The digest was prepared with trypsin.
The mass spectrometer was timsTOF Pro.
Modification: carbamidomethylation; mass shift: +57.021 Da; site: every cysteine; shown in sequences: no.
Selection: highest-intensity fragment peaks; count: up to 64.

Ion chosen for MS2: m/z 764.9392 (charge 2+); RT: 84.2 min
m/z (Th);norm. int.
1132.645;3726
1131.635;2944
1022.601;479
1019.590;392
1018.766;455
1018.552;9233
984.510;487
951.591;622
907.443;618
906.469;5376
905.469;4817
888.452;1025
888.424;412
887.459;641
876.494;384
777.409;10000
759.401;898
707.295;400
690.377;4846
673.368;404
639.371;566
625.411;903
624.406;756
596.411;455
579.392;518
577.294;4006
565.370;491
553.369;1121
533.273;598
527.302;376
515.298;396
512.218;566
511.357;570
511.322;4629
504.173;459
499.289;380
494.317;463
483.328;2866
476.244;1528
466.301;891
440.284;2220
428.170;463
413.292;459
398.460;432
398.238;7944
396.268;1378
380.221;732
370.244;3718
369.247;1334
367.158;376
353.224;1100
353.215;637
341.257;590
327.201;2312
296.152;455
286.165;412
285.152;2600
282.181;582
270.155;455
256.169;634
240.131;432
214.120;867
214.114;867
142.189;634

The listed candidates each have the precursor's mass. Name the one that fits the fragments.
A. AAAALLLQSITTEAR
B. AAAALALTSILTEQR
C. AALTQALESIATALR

Choose A, AAAALLLQSITTEAR. Compare the matched b and y ions: 12 for A, 5 for B and 1 for C.

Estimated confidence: confident
Peak annotations: 476.244 is y4, 577.294 is y5 +T, 690.377 is y6 +I, 777.409 is y7 +S, 905.469 is y8 +Q, 1018.552 is y9 +L, 1131.635 is y10 +L, 214.120 is b3 +AAA, 285.152 is b4 +A, 398.238 is b5 +L, 511.322 is b6 +L, 624.406 is b7 +L, 759.401 is y7-H2O, 887.459 is y8-H2O, 370.244 is a5, 483.328 is a6, 596.411 is a7, 327.201 is int AAAL, 369.247 is int AALL, 906.469 is y8 M+1, 1132.645 is y10 M+1